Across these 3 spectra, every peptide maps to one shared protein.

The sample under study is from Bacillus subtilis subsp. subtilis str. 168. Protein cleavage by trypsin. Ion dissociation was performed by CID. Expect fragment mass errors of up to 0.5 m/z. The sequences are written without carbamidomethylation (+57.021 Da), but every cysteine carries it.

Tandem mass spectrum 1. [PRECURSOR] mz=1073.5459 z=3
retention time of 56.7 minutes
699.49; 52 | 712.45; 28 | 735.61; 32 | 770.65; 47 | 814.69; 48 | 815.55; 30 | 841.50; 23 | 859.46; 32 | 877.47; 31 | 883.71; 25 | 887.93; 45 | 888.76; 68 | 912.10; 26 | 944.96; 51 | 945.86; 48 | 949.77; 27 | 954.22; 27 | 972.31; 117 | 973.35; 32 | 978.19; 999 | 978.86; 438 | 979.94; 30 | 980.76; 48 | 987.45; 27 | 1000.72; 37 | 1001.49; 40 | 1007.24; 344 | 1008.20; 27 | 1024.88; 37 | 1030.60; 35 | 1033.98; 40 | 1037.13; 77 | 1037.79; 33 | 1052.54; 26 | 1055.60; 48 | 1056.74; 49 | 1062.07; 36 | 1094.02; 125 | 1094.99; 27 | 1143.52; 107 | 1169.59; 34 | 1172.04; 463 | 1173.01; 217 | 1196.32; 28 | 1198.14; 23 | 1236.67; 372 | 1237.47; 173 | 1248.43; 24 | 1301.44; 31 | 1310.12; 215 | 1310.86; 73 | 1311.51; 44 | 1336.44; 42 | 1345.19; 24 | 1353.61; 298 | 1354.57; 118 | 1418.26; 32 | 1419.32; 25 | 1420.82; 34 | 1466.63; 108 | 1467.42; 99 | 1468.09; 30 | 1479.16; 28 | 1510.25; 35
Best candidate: EASPESFEGVNIALFSAGGSVSQALAPEAVKR
Confidence: confident, 99%
Interpreted peaks: 699.49 (y6), 1169.59 (y11), 887.93 (y18^2), 1094.02 (y22^2), 1143.52 (y23^2), 1172.04 (y24^2), 1310.12 (y26^2), 1353.61 (y27^2), 1466.63 (y29^2), 978.19 (y29^3), 1007.24 (y30^3), 877.47 (b8)

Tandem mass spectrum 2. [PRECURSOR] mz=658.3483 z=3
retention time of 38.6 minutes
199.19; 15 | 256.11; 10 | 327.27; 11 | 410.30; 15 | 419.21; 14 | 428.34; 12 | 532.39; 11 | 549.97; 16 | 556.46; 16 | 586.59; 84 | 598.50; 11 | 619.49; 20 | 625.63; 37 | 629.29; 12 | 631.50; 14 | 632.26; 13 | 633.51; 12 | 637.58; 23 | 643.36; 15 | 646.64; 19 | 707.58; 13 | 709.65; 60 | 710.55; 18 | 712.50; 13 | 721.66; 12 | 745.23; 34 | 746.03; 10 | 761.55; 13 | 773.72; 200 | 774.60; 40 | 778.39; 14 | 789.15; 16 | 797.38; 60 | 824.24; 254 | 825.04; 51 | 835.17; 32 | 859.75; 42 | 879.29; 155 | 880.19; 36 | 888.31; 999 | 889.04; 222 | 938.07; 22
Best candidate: VVGATGAVGQQMLKTLEDR
Confidence: confident, 99%
Interpreted peaks: 709.65 (y12^2), 745.23 (y13^2), 773.72 (y14^2), 824.24 (y15^2), 859.75 (y16^2), 888.31 (y17^2), 625.63 (y18^3), 586.59 (y17-H2O^3), 879.29 (y17-H2O^2 or y17-NH3^2)

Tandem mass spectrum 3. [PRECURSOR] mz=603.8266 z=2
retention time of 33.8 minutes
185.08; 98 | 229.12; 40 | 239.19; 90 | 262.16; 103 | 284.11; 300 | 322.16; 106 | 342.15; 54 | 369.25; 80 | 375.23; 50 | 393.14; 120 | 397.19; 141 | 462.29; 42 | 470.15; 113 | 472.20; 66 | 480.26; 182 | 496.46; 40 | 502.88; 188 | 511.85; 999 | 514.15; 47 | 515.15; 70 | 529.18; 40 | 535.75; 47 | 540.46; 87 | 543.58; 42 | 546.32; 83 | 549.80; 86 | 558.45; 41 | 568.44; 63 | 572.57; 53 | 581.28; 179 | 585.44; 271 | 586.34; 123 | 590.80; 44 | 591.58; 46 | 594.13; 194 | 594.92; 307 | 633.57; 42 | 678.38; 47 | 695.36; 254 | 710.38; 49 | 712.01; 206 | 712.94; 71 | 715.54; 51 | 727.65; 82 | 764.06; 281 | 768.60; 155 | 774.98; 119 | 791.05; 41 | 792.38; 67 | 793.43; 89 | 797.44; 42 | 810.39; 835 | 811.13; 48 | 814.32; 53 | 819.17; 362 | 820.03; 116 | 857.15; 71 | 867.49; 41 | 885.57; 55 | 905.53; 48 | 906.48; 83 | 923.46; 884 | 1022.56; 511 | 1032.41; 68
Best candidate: AIVIDNTSAFR
Confidence: confident, 99%
Interpreted peaks: 322.16 (y2), 393.14 (y3), 480.26 (y4), 581.28 (y5), 695.36 (y6), 810.39 (y7), 923.46 (y8), 1022.56 (y9), 511.85 (y9^2), 568.44 (y10^2), 185.08 (b2), 284.11 (b3), 397.19 (b4), 814.32 (b8), 885.57 (b9), 1032.41 (b10), 375.23 (y3-H2O), 678.38 (y6-NH3), 792.38 (y7-H2O), 905.53 (y8-H2O), 906.48 (y8-NH3), 502.88 (y9-H2O^2), 710.38 (b7-NH3), 797.44 (b8-NH3), 867.49 (b9-H2O), 369.25 (a4), 594.92 (p-H2O^2)

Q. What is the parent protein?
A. Aspartate-semialdehyde dehydrogenase (asd, Q04797).

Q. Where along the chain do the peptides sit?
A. VVGATGAVGQQMLKTLEDR (9-27), EASPESFEGVNIALFSAGGSVSQALAPEAVKR (58-89), AIVIDNTSAFR (91-101).

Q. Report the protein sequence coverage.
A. 62 of 346 residues covered (18%).